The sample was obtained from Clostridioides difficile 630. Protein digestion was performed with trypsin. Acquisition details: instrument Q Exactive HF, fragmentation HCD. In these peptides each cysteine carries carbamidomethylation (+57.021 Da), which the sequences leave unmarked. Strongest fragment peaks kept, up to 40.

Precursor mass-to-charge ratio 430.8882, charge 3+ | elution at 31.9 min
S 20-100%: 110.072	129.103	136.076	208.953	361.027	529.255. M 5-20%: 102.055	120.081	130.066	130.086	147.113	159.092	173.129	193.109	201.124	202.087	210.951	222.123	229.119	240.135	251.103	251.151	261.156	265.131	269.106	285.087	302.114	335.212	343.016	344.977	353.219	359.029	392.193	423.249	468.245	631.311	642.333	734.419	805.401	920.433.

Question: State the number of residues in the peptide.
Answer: The peptide is 10 residues long.

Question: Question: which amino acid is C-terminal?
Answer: K, that is, lysine.

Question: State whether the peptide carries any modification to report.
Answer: No, there is none to report.

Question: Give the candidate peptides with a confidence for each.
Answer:
- EKLDYIHMNK | 99%

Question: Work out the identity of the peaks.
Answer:
- y1-H2O, 129.103
- imm. H, 110.072
- imm. Y, 136.076
- y4, 529.255
- b2-H2O, 240.135
- y3, 392.193
- y1-NH3, 130.086
- HM internal, 269.106
- y2, 261.156
- y1, 147.113
- b4-H2O, 468.245
- y5, 642.333
- b5-H2O, 631.311
- y4++, 265.131
- LD-CO internal, 201.124
- b3-H2O, 353.219
- a1, 102.055
- y6, 805.401
- y7, 920.433
- LD internal, 229.119
- IH internal, 251.151

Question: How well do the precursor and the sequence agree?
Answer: Since the calculated m/z is 430.8885, the error works out to -0.8 ppm.

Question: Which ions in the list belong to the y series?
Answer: y1, y2, y3, y4, y5, y6 and y7.

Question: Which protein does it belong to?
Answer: Farnesyl diphosphate synthase (ispA, Q18B64), residues 172 to 181.

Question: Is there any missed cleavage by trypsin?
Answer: The peptide has 1, after K2.